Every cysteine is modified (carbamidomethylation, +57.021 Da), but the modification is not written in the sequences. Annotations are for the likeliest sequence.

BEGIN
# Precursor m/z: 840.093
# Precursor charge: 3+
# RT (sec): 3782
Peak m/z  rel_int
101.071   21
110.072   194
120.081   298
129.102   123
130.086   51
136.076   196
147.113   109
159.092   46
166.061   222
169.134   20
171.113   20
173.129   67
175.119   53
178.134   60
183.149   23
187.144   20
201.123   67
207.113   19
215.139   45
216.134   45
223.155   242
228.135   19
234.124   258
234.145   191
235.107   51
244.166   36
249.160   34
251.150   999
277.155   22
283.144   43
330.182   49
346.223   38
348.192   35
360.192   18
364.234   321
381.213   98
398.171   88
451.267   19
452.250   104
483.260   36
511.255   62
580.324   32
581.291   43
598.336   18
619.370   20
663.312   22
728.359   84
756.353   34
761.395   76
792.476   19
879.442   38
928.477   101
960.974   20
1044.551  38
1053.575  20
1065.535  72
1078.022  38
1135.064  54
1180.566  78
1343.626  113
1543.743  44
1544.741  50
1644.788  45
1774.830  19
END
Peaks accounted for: y1+ at 147.113; y2+ at 234.145; y3+ at 381.213; y4+ at 452.250; y5+ at 581.291; y6+ at 728.359; y8+ at 928.477; y9+ at 1065.535; y10+ at 1180.566; y11+ at 1343.626; y13+ at 1543.743; y14+ at 1644.788; y15++ at 879.442; y16++ at 960.974; y18++ at 1078.022; b2+ at 251.150; b3+ at 364.234; b4+ at 451.267; b5+ at 598.336; b6+ at 761.395; y1-H2O+ at 129.102; y1-NH3+ at 130.086; y2-H2O+ at 216.134; y11-H2O++ at 663.312; b3-H2O+ at 346.223; b5-H2O+ at 580.324; b9-H2O+ at 1044.551; a2+ at 223.155; int LS-CO at 173.129; int LT-CO at 187.144; int LS at 201.123; int SF-CO at 207.113; int LT at 215.139; int SF at 235.107; int YL-CO at 249.160; int YL at 277.155; int LSF-H2O at 330.182; int LSF at 348.192; int SFY at 398.171; int LSFY at 511.255; immonium H at 110.072; immonium F at 120.081; immonium Y at 136.076; y13+ isotope at 1544.741
Leading candidate: LHLSFYLTSIYDHSIFEAFSK [0.80]; else IHLSFYLTSIYDHSIFEAFSK [0.20]
The sequence fits with Ile and with Leu.

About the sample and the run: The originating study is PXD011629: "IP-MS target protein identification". Recorded for this sample: material: SDS-PAGE gel band of immunoprecipitate; treatment: immunoprecipitation with monoclonal antibody; extract: antibody pull-down, in-gel digest. Protease for the digest: trypsin. Fragmentation method: HCD.